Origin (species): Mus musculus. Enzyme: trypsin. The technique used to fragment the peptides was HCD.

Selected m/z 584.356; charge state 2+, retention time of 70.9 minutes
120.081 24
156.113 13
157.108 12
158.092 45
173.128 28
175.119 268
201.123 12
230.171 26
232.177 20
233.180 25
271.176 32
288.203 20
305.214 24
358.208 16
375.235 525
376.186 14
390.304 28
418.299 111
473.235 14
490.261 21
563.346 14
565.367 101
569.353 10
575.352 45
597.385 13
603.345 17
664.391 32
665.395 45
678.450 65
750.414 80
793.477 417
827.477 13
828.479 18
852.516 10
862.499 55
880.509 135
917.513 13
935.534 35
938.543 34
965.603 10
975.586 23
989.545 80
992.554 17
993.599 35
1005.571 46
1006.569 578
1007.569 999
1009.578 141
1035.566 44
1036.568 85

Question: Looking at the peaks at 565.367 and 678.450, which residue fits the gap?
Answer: Peak-to-peak difference 113.083; matches leucine or isoleucine (L/I), residue mass 113.084.

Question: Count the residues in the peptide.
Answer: Length: 7 residues.

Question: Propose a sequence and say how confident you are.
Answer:
- (tmtpro)-LFLDSLR	0.99

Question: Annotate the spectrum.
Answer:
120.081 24 F immonium
156.113 13 ?
157.108 12 y1-H2O
158.092 45 y1-NH3
173.128 28 int(SL-CO)
175.119 268 y1
201.123 12 int(SL)
230.171 26 ?
232.177 20 ?
233.180 25 ?
271.176 32 y2-NH3
288.203 20 y2
305.214 24 intact tag
358.208 16 y3-NH3
375.235 525 y3
376.186 14 int(FLD)
390.304 28 a1
418.299 111 b1
473.235 14 y4-NH3
490.261 21 y4
563.346 14 ?
565.367 101 b2
569.353 10 ?
575.352 45 precursor-H2O²⁺
597.385 13 ?
603.345 17 y5
664.391 32 ?
665.395 45 ?
678.450 65 b3
750.414 80 y6
793.477 417 b4
827.477 13 ?
828.479 18 ?
852.516 10 a5
862.499 55 b5-H2O
880.509 135 b5
917.513 13 ?
935.534 35 ?
938.543 34 ?
965.603 10 a6
975.586 23 b6-H2O
989.545 80 ?
992.554 17 ?
993.599 35 b6
1005.571 46 ?
1006.569 578 ?
1007.569 999 ?
1009.578 141 ?
1035.566 44 ?
1036.568 85 ?